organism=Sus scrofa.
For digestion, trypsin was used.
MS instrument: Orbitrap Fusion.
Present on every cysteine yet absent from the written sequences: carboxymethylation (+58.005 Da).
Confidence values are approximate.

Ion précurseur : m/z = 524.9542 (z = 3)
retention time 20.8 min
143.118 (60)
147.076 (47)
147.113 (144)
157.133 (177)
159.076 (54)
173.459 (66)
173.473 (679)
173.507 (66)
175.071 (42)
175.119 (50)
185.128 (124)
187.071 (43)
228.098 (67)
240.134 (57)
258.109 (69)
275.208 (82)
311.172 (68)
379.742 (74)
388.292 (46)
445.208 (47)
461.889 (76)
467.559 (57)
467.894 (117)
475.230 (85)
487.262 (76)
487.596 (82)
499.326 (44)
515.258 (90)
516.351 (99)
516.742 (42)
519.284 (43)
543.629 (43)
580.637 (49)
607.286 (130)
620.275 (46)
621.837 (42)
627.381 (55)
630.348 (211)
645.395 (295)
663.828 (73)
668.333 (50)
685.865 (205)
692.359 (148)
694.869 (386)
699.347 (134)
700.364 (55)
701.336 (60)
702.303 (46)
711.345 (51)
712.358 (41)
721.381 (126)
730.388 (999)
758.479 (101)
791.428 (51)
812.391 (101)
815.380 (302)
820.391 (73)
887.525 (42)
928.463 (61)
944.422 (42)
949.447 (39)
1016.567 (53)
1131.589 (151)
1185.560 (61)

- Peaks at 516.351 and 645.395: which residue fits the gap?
  Subtraction gives 129.044, which matches the residue mass of glutamate (E) (129.043).

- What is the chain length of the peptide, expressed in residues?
  13 residues.

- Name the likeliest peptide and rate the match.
  IAEKDEEIEQLKK (confident, 99%)

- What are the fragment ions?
  147.11: y1 | 157.13: a2 | 185.13: b2 | 258.11: internal-EQ | 275.21: y2 | 379.74: y6 2+ | 388.29: y3 | 487.26: y12 3+ | 487.60: y12 3+ isotope | 499.33: y4-NH3 | 516.35: y4 | 519.28: prec-NH3 3+ | 621.84: y10-NH3 2+ | 627.38: y5-H2O | 630.35: y10 2+ | 645.40: y5 | 668.33: b6-H2O | 685.87: y11-H2O 2+ | 694.87: y11 2+ | 721.38: y12-H2O 2+ | 730.39: y12 2+ | 758.48: y6 | 815.38: b7 | 887.53: y7 | 928.46: b8 | 1016.57: y8 | 1131.59: y9 | 1185.56: b10